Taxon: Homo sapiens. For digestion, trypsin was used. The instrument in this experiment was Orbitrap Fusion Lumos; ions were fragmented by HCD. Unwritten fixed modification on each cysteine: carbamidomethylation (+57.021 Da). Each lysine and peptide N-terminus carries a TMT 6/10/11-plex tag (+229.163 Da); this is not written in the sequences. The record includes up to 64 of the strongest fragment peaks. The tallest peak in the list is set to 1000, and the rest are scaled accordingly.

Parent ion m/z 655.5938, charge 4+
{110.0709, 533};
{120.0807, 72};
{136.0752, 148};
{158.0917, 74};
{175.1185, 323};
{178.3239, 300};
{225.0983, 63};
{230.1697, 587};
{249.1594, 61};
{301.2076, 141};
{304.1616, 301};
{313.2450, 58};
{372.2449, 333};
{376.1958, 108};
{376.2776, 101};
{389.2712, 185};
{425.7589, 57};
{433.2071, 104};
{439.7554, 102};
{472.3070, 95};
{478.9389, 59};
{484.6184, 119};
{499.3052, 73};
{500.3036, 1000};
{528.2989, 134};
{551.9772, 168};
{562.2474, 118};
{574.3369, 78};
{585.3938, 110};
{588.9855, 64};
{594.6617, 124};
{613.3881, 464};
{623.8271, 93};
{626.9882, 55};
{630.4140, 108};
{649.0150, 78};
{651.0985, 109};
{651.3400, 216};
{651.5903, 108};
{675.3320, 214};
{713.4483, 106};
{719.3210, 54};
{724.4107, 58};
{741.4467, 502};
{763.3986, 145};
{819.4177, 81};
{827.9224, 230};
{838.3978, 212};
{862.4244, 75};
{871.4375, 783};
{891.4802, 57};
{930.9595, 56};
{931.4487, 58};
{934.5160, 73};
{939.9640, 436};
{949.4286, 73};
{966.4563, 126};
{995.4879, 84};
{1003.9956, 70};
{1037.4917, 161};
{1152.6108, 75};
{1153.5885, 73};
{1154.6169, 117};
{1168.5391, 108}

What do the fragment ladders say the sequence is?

Precursor (4+) at m/z 655.5938: neutral mass 2618.346 Da.

Starting from water plus a proton (19.018), the y series reads from the C-terminus:
y1 175.1185: +156.1007 = R
y2 304.1616: +129.0431 = E
y3 433.2071: +129.0455 = E
y4 562.2474: +129.0403 = E
y5 675.3320: +113.0846 = L/I
y6 838.3978: +163.0658 = Y
y7 966.4563: +128.0585 = Q
y8 1037.4917: +71.0354 = A
y9 1168.5391: +131.0474 = M
Subtract the last y ion from the whole peptide (MH+): 1450.81 = an open gap

Start at 1.007 (a proton) and follow the b series from the N-terminus:
b1 301.2076: +300.2003 = A with the terminal +229.16
b2 372.2449: +71.0373 = A
b3 500.3036: +128.0587 = Q
b4 613.3881: +113.0845 = L/I
b5 741.4467: +128.0586 = Q

Joining the ladders at b 741.4467 and y 1168.5391: 710.37 = an open gap

Result: AAQLQ<gap 710.37>MAQYLEEER, incomplete where a mass is shown. Each L may be isoleucine.

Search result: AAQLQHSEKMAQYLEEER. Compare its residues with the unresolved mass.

HSEK[+229.1629] weighs 710.391, for the gap of 710.37.
Peptide mass: 2618.353 Da (calculated).

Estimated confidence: near certain
Peak annotations: {"110.0709": "imm(H)", "136.0752": "imm(Y)", "158.0917": "y1-NH3", "175.1185": "y1", "225.0983": "HS internal", "230.1697": "tag ion", "301.2076": "b1", "304.1616": "y2", "372.2449": "b2", "433.2071": "y3", "439.7554": "b6 2+", "472.3070": "a3", "484.6184": "b9 3+", "500.3036": "b3", "528.2989": "b10 3+", "551.9772": "b11 3+", "562.2474": "y4", "574.3369": "SEK internal", "585.3938": "a4", "594.6617": "b12 3+", "613.3881": "b4", "649.0150": "b13 3+", "651.0985": "prec-H2O 4+", "651.3400": "prec-NH3 4+", "651.5903": "prec-NH3 4+ isotope", "675.3320": "y5", "713.4483": "a5", "741.4467": "b5", "763.3986": "y10 2+", "827.9224": "y11 2+", "838.3978": "y6", "862.4244": "y12-H2O 2+", "871.4375": "y12 2+", "930.9595": "y13-H2O 2+", "931.4487": "y13-NH3 2+", "939.9640": "y13 2+", "949.4286": "y7-NH3", "966.4563": "y7", "995.4879": "y14-NH3 2+", "1003.9956": "y14 2+", "1037.4917": "y8", "1168.5391": "y9"}